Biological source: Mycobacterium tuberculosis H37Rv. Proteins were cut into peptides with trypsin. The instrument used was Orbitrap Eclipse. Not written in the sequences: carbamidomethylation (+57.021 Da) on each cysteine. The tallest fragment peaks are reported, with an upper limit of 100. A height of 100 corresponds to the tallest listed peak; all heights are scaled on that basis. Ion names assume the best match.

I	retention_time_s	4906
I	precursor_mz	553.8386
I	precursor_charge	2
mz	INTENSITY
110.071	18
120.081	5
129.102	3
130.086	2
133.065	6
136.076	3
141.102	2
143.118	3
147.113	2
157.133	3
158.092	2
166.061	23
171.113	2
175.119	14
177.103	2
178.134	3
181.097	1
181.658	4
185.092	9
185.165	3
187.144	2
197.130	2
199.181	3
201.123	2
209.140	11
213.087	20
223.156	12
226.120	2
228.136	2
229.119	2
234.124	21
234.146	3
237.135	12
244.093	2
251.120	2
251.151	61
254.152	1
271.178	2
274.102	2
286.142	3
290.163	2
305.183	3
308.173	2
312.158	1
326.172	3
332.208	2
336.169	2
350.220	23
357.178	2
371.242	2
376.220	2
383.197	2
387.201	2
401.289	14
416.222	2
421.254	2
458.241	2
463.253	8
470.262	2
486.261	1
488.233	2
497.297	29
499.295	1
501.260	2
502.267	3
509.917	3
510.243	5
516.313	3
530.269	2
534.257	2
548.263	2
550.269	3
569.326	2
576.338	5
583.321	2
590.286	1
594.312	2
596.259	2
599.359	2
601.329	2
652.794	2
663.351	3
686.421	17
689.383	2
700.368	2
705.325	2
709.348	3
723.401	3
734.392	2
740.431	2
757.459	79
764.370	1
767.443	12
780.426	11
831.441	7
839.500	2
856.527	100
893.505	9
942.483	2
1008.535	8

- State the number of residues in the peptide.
  A total of 10 residues.

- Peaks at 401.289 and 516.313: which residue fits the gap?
  The separation is 115.024, consistent with aspartate (D) at residue mass 115.027.

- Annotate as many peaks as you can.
  y1 +R	175.119
y3 +LI	401.289
y4 +D	516.313
y6 +GI	686.421
y7 +A	757.459
y8 +V	856.527
y9 2+ +H	497.297
b2 +IH	251.151
b3 +V	350.220
b4 +A	421.254
y1-NH3	158.092
y2-NH3	271.178
y7-NH3	740.431
y8-NH3	839.500
b3-H2O	332.208
a2	223.156
internal VA-CO	143.118
internal VA	171.113
internal ID-CO	201.123
internal HV-CO	209.140
internal VAG	228.136
internal ID	229.119
internal HV	237.135
internal GID	286.142
internal HVA	308.173
internal AGID	357.178
immonium H	110.071

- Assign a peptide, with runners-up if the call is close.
  IHVAGIDLIR
Confidence in the match: confident
Other candidates: none

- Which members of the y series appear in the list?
  y1, y3, y4, y6, y7, y8 and y9.